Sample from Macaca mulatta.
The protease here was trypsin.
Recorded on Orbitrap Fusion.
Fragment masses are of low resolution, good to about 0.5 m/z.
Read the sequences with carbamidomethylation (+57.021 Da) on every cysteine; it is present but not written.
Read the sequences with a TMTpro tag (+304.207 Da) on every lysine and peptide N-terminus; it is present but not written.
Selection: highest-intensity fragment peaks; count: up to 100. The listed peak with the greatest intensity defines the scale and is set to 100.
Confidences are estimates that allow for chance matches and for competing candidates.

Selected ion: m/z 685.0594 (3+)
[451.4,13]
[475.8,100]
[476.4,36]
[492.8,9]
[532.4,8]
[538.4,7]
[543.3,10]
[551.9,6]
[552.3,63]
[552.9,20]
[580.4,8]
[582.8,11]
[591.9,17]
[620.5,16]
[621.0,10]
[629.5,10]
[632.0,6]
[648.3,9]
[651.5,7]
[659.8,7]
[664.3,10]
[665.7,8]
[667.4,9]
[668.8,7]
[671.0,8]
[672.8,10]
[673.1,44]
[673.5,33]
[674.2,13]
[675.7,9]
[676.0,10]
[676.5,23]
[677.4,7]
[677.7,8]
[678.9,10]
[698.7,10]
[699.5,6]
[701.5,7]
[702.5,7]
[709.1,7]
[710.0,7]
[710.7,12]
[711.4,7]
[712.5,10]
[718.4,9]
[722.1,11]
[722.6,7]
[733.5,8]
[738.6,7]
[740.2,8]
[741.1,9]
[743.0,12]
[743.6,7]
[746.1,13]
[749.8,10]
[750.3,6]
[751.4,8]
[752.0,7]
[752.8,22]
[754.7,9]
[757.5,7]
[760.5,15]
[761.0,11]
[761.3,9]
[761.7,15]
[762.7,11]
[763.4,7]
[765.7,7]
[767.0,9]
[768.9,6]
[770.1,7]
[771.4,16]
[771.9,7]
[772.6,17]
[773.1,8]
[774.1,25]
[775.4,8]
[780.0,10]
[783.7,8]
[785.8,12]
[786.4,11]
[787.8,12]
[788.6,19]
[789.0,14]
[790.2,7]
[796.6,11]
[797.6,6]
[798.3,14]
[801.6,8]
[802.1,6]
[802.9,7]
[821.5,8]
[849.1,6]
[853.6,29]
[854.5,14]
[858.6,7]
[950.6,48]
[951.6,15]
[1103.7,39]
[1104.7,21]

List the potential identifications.
VGAPATGSGTPGPFTK
Match probability: 99%

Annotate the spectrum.
475.8 is y6(2+), 552.3 is b10(2+) or y2, 950.6 is y6, 1103.7 is b10, 853.6 is y5, 1104.7 is b10 M+1, 761.7 is y13(2+), 951.6 is y6 M+1, 854.5 is y5 M+1, 451.4 is y1, 796.6 is y4, 629.5 is b4, 532.4 is b3, 801.6 is b6, 751.4 is b14(2+), 858.6 is b7, 797.6 is y4 M+1